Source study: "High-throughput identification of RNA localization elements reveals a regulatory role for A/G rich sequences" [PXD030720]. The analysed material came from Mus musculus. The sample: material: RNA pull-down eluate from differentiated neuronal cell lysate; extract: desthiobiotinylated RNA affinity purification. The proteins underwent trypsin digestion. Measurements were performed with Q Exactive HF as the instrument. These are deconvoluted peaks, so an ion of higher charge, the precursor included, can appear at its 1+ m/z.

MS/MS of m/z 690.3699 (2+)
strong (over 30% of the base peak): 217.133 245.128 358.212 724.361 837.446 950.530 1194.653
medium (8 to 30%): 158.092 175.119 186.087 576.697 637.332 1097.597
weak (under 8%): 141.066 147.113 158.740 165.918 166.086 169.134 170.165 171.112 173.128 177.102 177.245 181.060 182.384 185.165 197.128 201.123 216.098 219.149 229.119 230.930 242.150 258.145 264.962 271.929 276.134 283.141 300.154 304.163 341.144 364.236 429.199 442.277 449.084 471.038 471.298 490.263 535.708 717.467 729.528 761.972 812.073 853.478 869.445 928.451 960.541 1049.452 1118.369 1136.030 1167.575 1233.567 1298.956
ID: NAPFLLSFSVER (confidence 99%)
Mods: none
Formula: C64H98N16O18
Theoretical neutral mass: 1378.7245 Da
Share of listed intensity explained: 80%
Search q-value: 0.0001
Source protein: Transcription termination factor 3, mitochondrial (Mterf3, Q8R3J4)
Location: 241-252
Protein's organism: Mus musculus
Residues whose order the peaks leave open: N1-A2, S9-V10
Fragment matches: 158.092 -> a2, 173.128 -> internal LS-28, 175.119 -> y1, 186.087 -> b2, 201.123 -> internal LS, 217.133 -> internal PF-28, 229.119 -> internal VE, 245.128 -> internal PF, 283.141 -> b3, 304.163 -> y2, 358.212 -> internal PFL, 471.298 -> internal PFLL, 490.263 -> y4, 637.332 -> y5, 724.361 -> y6, 837.446 -> y7, 950.530 -> y8, 1097.597 -> y9, 1194.653 -> y10